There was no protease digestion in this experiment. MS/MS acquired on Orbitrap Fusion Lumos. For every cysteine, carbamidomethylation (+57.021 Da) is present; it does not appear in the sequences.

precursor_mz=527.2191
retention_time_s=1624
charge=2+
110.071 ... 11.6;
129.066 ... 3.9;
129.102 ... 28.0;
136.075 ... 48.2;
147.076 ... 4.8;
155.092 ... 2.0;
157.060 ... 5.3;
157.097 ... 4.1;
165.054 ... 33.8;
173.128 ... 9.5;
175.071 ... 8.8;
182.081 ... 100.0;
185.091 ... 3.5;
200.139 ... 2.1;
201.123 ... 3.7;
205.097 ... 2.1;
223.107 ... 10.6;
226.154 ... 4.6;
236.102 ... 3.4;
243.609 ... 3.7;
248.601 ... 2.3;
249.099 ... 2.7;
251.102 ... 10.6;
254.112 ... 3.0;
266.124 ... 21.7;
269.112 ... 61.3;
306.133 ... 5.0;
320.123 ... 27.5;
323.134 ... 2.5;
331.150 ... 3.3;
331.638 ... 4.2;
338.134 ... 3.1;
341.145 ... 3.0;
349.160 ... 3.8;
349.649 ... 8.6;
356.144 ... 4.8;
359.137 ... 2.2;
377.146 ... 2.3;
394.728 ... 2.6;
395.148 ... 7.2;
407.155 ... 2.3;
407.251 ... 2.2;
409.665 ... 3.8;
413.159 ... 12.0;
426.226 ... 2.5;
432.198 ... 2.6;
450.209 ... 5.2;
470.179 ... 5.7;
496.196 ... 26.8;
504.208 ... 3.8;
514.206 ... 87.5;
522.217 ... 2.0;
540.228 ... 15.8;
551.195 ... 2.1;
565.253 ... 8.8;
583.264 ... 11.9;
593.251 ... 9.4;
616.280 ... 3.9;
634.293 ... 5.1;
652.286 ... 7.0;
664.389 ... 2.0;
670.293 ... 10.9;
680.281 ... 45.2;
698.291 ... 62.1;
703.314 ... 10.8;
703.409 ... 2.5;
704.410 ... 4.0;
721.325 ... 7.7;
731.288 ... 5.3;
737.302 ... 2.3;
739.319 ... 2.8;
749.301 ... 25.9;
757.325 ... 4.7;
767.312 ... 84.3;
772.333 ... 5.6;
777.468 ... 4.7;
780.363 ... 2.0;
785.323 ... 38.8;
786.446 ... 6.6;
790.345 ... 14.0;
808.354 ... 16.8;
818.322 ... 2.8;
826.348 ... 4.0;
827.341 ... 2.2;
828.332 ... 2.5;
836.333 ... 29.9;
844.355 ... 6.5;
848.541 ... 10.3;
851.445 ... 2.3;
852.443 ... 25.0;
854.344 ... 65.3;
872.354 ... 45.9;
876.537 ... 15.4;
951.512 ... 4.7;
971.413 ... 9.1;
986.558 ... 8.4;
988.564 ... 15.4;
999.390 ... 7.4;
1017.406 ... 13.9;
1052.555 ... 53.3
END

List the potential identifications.
1) HQM(ox)TPSSSY, near certain, 99%

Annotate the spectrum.
110.071: immonium H, 136.075: immonium Y, 147.076: int. SS-CO, 157.060: int. SS-H2O, 157.097: int. PS-CO, 175.071: int. SS, 182.081: y1, 185.091: int. PS, 248.601: b4-H2O++, 249.099: b2-NH3, 251.102: y2-H2O, 266.124: b2, 269.112: y2, 306.133: b5++, 338.134: y3-H2O, 349.160: b3-CH4SO, 349.649: b6++, 356.144: y3, 359.137: int. QM(ox)T-H2O, 377.146: int. QM(ox)T, 395.148: b3-H2O, 413.159: b3, 450.209: b4-CH4SO, 496.196: b4-H2O, 514.206: b4, 522.217: y5-H2O, 540.228: y5, 593.251: b5-H2O, 634.293: b6-CH4SO, 670.293: a6, 680.281: b6-H2O, 698.291: b6, 721.325: b7-CH4SO, 757.325: a7, 767.312: b7-H2O, 785.323: b7, 808.354: b8-CH4SO, 844.355: a8, 854.344: b8-H2O, 872.354: b8

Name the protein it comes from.
Mediator of RNA polymerase II transcription subunit 12 (MED12, Q93074, Homo sapiens), residues 1928 to 1936.

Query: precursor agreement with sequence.
Theory gives m/z 527.2189; the error is then +0.3 ppm.

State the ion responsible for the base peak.
Ion: y1. m/z: 182.081. Corresponds to the last residue (Y), charge 1+.

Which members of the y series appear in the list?
y1, y2, y3 and y5.